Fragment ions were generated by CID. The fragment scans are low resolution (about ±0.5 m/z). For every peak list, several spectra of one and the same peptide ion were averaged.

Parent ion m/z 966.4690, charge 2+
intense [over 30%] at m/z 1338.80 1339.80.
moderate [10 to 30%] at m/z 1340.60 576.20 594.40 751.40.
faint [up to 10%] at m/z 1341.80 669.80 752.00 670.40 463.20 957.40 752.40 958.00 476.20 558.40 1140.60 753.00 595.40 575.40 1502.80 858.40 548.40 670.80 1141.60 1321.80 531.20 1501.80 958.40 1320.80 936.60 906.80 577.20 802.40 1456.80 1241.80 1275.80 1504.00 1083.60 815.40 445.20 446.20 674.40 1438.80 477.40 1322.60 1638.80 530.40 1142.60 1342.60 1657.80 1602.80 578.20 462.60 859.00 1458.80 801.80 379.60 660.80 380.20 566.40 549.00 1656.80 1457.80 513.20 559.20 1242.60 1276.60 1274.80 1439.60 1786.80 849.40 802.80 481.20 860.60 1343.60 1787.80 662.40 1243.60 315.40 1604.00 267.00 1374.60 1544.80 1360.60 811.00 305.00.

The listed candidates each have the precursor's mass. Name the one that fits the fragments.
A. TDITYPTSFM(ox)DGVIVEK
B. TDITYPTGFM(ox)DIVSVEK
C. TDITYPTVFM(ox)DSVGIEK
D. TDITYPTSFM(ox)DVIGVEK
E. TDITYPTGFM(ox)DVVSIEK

E; TDITYPTGFM(ox)DVVSIEK. The b and y ion matches total 12 for A, 16 for B, 12 for C, 12 for D and 18 for E.

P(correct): 0.99
Ions assigned:
- y12, 1338.80
- y12 M+1, 1339.80
- b5-H2O, 576.20
- b5, 594.40
- y13++, 751.40
- y12++, 669.80
- y4, 476.20
- y5-NH3, 558.40
- y10, 1140.60
- b5 M+1, 595.40
- y5, 575.40
- y10 M+1, 1141.60
- y13, 1501.80
- y12-H2O, 1320.80
- y8, 936.60
- b5-H2O M+1, 577.20
- b13, 1456.80
- y11, 1241.80
- y9, 1083.60
- y6, 674.40
- b13-H2O, 1438.80
- b15-H2O, 1638.80
- b15 M+1, 1657.80
- y14, 1602.80
- a5, 566.40
- b15, 1656.80
- b13 M+1, 1457.80
- b8, 849.40
- y14 M+1, 1604.00